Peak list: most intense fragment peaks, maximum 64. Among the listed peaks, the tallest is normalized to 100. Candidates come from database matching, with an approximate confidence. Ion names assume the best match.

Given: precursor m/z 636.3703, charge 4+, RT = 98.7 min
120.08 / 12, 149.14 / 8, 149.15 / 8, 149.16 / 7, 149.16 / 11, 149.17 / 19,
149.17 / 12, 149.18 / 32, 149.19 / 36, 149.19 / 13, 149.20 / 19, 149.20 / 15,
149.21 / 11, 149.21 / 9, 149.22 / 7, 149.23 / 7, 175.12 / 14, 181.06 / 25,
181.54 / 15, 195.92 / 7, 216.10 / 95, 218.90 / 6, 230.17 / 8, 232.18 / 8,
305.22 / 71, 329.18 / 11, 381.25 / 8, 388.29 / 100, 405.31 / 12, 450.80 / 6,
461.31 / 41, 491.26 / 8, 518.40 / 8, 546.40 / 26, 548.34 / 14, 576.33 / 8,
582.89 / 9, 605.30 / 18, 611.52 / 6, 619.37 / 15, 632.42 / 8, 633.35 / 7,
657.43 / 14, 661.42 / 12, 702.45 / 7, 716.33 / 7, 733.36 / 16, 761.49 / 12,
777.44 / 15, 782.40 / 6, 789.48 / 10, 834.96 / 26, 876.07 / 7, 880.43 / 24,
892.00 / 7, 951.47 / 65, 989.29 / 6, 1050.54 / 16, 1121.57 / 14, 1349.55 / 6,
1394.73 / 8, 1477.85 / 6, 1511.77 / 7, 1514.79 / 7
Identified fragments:
  175.12 y1
  491.26 y4
  605.30 y5
  733.36 y6
  880.43 y7
  951.47 y8
  1050.54 y9
  1121.57 y10
  777.44 y11^2+
  834.96 y12^2+
  216.10 b2
  329.18 b3
  761.49 b4
  381.25 b4^2+
  716.33 y6-NH3
  702.45 b7-H2O^2+
  619.37 int DK[TMTpro]A
  661.42 int K[TMTpro]ID
  120.08 immonium F
  305.22 cleaved tag
Leading candidate: SQLK[TMTpro]IDK[TMTpro]AVAFQNSQTR
Posterior probability: 99%
Calculated monoisotopic mass: 2541.4524 Da
Share of listed intensity explained: 43%
Backbone bonds with an ion: 13 of 16
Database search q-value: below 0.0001
Protein: Cytochrome b-c1 complex subunit 2, mitochondrial (Uqcrc2, Q9DB77)
Protein's organism: Mus musculus
Observed mass: 2541.452 Da
Order not shown by the fragments: S1-Q2, S14-T16

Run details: Sample source (organism): Mus musculus. Recorded for this sample: strain: Ts65Dn x B6C3F1 offspring; material: cerebral cortex synaptic fraction; extract: Triton-insoluble synaptic fraction. Enzyme used for proteolysis: trypsin. Acquisition was done on Orbitrap Fusion.